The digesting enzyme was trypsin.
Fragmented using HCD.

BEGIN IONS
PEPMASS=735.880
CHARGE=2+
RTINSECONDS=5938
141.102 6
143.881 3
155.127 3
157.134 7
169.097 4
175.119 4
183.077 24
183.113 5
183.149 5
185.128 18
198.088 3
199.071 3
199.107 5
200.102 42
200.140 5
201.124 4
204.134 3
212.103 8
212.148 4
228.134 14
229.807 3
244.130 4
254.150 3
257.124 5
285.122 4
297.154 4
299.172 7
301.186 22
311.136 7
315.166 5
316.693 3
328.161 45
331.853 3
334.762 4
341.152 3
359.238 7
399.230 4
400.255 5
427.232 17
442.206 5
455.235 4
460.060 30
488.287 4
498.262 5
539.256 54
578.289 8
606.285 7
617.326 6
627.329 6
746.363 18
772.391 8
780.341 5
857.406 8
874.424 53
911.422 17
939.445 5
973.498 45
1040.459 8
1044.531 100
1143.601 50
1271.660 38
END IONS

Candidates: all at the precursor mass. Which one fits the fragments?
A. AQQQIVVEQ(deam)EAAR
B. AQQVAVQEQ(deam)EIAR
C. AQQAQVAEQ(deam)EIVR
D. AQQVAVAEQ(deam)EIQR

B, namely AQQVAVQEQ(deam)EIAR.

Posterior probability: 99%
Peak labels: y1 = 175.119, y3 = 359.238, y4 = 488.287, y5 = 617.326, y6 = 746.363, y7 = 874.424, y8 = 973.498, y9 = 1044.531, y10 = 1143.601, y11 = 1271.660, b2 = 200.102, b3 = 328.161, b4 = 427.232, b5 = 498.262, y7-NH3 = 857.406, y11-H2O++ = 627.329, b2-NH3 = 183.077, b3-NH3 = 311.136, IA-CO internal = 157.134, IA internal = 185.128, QV-CO internal = 200.140, QV internal = 228.134, QQ internal = 257.124, QVA internal = 299.172